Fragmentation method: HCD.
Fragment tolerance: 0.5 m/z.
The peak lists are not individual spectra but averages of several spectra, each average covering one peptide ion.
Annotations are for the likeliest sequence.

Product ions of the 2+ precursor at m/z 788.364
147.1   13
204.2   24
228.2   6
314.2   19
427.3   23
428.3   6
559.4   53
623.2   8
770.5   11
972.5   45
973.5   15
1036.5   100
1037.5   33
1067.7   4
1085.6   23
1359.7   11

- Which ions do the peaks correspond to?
  1036.5 y9, 559.4 y5, 1037.5 y9 iso1, 204.2 y2, 427.3 b4, 314.2 b3, 147.1 y1, 1359.7 y12, 770.5 b7-18, 428.3 b4 iso1

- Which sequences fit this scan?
  SEPLITM[+15.9949]DNPEEGK [99%]

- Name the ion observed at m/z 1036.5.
  The identity of the m/z 1036.5 peak is y9: the last 9 residues (TMDNPEEGK), charge 1+.